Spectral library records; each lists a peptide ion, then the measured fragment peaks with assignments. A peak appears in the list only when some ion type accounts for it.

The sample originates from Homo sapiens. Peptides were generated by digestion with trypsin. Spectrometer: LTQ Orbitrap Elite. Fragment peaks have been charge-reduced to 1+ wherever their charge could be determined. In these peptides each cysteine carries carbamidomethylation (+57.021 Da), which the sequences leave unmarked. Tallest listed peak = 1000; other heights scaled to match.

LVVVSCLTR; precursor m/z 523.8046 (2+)
1. 834.450(434) = y7
2. 817.424(1000) = y7-17
3. 735.379(192) = y6
4. 636.312(247) = y5
5. 312.229(40) = b3
6. 213.159(195) = b2
7. 199.145(31) = internal-VV
8. 185.165(274) = a2
9. 175.119(35) = y1
10. 171.150(62) = internal-VV-28
P(correct): 95%

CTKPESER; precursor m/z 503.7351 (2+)
1. 1006.460(1000) = precursor
2. 846.433(24) = y7
3. 745.385(151) = y6
4. 617.288(418) = y5
5. 494.731(55) = precursor-18(2+)
6. 391.193(19) = y3
7. 390.181(12) = b3
8. 372.171(10) = b3-18
9. 309.150(14) = y5(2+)
10. 262.085(68) = b2
11. 244.075(13) = b2-18
12. 234.091(55) = a2
13. 175.119(43) = y1
14. 133.043(20) = a1
P(correct): 99%

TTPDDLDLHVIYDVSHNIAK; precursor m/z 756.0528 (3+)
1. 2165.094(42) = y19
2. 2064.035(1000) = y18
3. 2046.041(117) = y18-18
4. 1966.985(174) = y17
5. 1917.930(96) = b17-18
6. 1851.965(207) = y16
7. 1623.853(57) = y14
8. 1508.807(162) = y13
9. 1395.729(63) = y12
10. 1258.684(70) = y11
11. 1159.603(79) = y10
12. 1046.525(101) = y9
13. 883.461(67) = y8
14. 868.968(32) = y15(2+)
15. 768.438(44) = y7
16. 688.686(509) = y18(3+)
17. 669.376(52) = y6
18. 629.852(14) = y11(2+)
19. 582.339(15) = y5
20. 556.225(82) = internal-PDDLD
21. 445.277(34) = y4
22. 441.199(16) = internal-PDDL
23. 384.725(12) = y7(2+)
24. 350.218(14) = internal-LHV
25. 335.190(11) = y6(2+)
26. 331.235(13) = y3
27. 328.114(45) = internal-PDD
28. 251.152(13) = internal-LH
29. 218.151(32) = y2
30. 213.087(52) = internal-PD
31. 203.102(193) = b2
32. 185.092(34) = b2-18
33. 175.108(283) = a2
34. 147.112(49) = y1
35. 136.076(81) = imm. Y
36. 130.086(276) = y1-17
37. 129.102(43) = y1-18
38. 110.071(68) = imm. H
P(correct): 99%